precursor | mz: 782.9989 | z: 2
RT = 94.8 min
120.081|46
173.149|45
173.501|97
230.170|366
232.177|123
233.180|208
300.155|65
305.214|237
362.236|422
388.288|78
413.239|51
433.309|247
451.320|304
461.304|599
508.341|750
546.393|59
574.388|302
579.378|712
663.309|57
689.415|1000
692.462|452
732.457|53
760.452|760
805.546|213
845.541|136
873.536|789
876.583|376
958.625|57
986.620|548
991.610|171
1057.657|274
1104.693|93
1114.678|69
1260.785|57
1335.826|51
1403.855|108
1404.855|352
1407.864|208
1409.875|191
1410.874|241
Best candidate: [+304.2071]-GVLDALLAGK[+304.2071] 0.99
PTMs: a TMTpro tag on the N-terminus and a TMTpro tag on K10
Elemental formula: C59[13C]14H127N13[15N]4O19
Calculated mass: 1563.9845 Da
Bonds covered: 9 of 9
Protein: Microtubule-associated protein 1S (Map1s, P0C5W1)
Position in protein: 904-913
Annotation:
120.081|46 "?"
173.149|45 "?"
173.501|97 "?"
230.170|366 "?"
232.177|123 "?"
233.180|208 "?"
300.155|65 "internal LDA"
305.214|237 "cleaved tag"
362.236|422 "b1"
388.288|78 "?"
413.239|51 "internal LDAL"
433.309|247 "a2"
451.320|304 "y1"
461.304|599 "b2"
508.341|750 "y2"
546.393|59 "a3"
574.388|302 "b3"
579.378|712 "y3"
663.309|57 "?"
689.415|1000 "b4"
692.462|452 "y4"
732.457|53 "a5"
760.452|760 "b5"
805.546|213 "y5"
845.541|136 "a6"
873.536|789 "b6"
876.583|376 "y6"
958.625|57 "a7"
986.620|548 "b7"
991.610|171 "y7"
1057.657|274 "b8"
1104.693|93 "y8"
1114.678|69 "b9"
1260.785|57 "?"
1335.826|51 "?"
1403.855|108 "?"
1404.855|352 "?"
1407.864|208 "?"
1409.875|191 "?"
1410.874|241 "?"

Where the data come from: This one is from Rattus norvegicus. The sample: material: whole brain. Digestion was done with trypsin. The instrument was Orbitrap Fusion, and the fragmentation method was HCD.